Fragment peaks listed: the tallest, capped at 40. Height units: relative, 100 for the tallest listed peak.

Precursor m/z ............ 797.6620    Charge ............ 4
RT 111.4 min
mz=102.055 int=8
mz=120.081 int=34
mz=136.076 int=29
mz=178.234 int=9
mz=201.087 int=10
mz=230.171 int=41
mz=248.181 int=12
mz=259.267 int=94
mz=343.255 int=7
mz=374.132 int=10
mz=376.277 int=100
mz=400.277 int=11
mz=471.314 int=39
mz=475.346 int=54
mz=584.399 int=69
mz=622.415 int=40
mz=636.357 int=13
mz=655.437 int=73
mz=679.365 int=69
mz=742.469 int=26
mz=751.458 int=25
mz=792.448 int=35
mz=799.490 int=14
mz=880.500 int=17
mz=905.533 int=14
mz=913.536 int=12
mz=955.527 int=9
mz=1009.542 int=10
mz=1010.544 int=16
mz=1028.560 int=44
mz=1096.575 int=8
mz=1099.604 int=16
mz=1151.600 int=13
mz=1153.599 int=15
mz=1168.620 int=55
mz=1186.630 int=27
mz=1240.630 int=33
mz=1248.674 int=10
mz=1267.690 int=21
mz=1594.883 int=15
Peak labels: 376.277 y1 +K[+229.1629], 475.346 y2 +V, 622.415 y3 +F, 751.458 y4 +E, 880.500 y5 +E, 1009.542 y6 +E, 1096.575 y7 +S, 1153.599 y8 +G, 1240.630 y9 +S, 400.277 b2 +[+229.1629]-GI, 471.314 b3 +A, 584.399 b4 +I, 655.437 b5 +A, 742.469 b6 +S, 799.490 b7 +G, 913.536 b8 +N, 1028.560 b9 +D, 1099.604 b10 +A, 1186.630 b11 +S, 1010.544 b9-H2O, 1168.620 b11-H2O, 1267.690 b12-H2O, 201.087 int. AE, 374.132 int. SGND, 102.055 immonium E, 120.081 immonium F, 230.171 intact tag
Match: [+229.1629]-GIAIASGNDASVAMAEFISGSEEEFVK[+229.1629]
Estimated confidence: 0.99
Modified residues: a TMT 6/10/11-plex tag on the N-terminus and a TMT 6/10/11-plex tag on K27
Formula: C134[13C]8H225N31[15N]2O47S
Calculated mass: 3186.6160 Da
Explained intensity: 71%
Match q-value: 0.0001
Protein: D-alanyl-D-alanine carboxypeptidase DacF (dacF, P38422)
Taxon: Bacillus subtilis
Observed mass: 3186.619 Da

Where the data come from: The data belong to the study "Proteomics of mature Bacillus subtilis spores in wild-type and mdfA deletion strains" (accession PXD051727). The material is from Bacillus subtilis PY79. The sample: strain: PY79; material: mature spores; extract: high pH reversed-phase peptide fraction; fraction: 4. Proteins were proteolysed with trypsin. Note that the instrument was Orbitrap Fusion.